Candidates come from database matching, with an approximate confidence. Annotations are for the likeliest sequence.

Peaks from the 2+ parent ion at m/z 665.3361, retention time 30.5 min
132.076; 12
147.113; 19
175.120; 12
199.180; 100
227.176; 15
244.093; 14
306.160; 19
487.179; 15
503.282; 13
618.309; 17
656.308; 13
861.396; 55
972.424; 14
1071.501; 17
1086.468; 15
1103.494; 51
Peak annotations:
147.113,y1 +K
503.282,y4 +QEV
618.309,y5 +D
861.396,y7 +DQ
1103.494,y9 +NQ
227.176,b2 +LI
972.424,y8-NH3
1086.468,y9-NH3
199.180,a2
244.093,QD internal
487.179,QDQD internal
Likeliest peptide: LINQDQDQEVK
P(correct): 0.99
Formula: C55H92N16O22
From protein: Cullin-associated NEDD8-dissociated protein 1 (KK1_026009, A0A151SBE1)
Species: Cajanus cajan
Order taken from the database: N3-Q4, D5-Q6, Q8-V10

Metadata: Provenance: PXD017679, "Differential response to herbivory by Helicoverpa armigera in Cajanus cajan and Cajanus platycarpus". The specimen is from Cajanus cajan. The sample: material: leaf. The digestion used trypsin. Note that the instrument was Q Exactive HF.